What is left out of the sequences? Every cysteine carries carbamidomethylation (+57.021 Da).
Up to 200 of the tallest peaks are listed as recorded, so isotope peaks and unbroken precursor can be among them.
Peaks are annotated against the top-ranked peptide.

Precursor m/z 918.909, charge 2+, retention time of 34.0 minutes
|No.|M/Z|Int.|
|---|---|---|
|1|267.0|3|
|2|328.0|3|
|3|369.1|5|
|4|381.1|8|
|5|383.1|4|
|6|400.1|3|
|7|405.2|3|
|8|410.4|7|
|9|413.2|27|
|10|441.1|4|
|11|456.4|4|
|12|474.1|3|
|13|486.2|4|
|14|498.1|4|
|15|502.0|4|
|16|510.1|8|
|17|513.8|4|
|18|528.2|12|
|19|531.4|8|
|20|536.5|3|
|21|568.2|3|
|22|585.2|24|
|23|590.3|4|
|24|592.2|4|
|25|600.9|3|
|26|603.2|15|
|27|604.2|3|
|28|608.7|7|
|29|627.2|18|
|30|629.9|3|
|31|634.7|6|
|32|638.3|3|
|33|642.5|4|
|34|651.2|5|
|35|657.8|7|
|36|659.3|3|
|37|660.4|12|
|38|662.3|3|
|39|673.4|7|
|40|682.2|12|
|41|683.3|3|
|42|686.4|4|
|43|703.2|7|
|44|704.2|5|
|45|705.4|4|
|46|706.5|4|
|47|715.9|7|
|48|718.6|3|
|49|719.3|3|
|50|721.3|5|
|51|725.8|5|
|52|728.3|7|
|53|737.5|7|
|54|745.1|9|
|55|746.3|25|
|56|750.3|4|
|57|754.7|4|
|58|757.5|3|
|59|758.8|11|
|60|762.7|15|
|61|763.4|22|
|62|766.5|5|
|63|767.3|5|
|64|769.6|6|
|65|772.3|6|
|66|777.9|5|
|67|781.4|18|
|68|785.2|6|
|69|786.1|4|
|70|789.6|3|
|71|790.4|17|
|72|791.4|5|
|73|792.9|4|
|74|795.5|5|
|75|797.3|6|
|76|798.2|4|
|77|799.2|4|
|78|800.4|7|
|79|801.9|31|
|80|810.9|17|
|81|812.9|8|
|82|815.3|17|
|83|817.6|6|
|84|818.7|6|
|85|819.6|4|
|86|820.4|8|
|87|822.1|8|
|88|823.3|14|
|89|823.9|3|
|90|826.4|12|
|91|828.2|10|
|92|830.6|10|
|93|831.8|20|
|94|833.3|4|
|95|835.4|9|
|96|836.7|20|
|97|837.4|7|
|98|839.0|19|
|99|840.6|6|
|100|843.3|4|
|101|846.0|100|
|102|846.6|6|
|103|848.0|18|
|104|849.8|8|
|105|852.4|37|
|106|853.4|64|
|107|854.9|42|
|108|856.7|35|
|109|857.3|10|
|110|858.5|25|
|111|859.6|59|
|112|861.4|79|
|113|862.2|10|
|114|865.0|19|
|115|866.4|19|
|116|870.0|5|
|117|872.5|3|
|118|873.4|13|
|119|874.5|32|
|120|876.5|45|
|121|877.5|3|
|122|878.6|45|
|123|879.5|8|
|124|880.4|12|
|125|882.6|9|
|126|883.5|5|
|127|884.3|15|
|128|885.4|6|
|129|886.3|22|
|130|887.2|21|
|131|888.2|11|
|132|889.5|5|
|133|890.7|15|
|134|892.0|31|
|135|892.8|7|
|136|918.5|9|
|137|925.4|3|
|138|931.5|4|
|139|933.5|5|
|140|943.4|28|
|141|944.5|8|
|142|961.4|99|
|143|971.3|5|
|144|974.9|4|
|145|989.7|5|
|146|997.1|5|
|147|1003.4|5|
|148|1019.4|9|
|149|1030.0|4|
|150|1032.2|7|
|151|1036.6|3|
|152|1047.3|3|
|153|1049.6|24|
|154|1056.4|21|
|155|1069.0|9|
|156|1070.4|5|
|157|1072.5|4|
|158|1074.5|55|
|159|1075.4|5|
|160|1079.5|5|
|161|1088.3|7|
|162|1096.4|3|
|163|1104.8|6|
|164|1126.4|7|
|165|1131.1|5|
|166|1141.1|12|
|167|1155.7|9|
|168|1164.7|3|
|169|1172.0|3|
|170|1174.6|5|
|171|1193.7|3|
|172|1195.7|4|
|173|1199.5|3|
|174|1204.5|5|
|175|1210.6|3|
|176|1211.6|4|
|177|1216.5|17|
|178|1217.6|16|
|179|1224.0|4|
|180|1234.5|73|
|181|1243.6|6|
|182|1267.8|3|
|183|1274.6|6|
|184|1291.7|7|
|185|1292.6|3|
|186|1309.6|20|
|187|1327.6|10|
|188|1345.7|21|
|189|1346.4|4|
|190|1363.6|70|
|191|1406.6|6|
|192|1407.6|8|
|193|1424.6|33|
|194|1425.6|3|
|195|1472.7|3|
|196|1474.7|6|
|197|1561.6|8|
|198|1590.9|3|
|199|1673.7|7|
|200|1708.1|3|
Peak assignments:
y3 413.2
y4 528.2
y5 627.2
y6 790.4
y8 961.4
y9 1074.5
y10 1234.5
y11 1363.6
y11^2 682.2
y13^2 810.9
y14^2 861.4
b4 474.1
b5 603.2
b7 876.5
b8 933.5
b9 1047.3
b11 1309.6
b12 1424.6
b13 1561.6
b13^2 781.4
b14^2 846.0
y8-18 943.4
y10-18 1216.5
y13-18^2 801.9
y14-18^2 852.4
b3-18 328.0
b5-18 585.2
b12-18 1406.6
b12-17 1407.6
b14-17 1673.7
a9 1019.4
b6-17 or y12^2 746.3
b5 13C 604.2
y6 13C 791.4
b7 13C 877.5
y8-18 13C 944.5
y9 13C 1075.4
y10-18 13C 1217.6
b12 13C 1425.6
Candidate: DTEKECIGNYVDHEK
Confidence: very high, 99%
Modifications: only the fixed ones; Formula: C76H117N21O30S; Theoretical neutral mass: 1835.7996 Da; Bonds covered: 13 of 14; Precursor neutral mass: 1835.803 Da; Order not fixed by the main ion series: E3-K4

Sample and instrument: Species listed for the study: Mus musculus and Rattus norvegicus. Sample details: material: brain membrane fraction; treatment: affinity purification with anti-CAC1E; method: Orbitrap Elite, CID top10. The sample was digested using trypsin. Fragmentation by CID. MS2 resolution: low (0.5 m/z tolerance).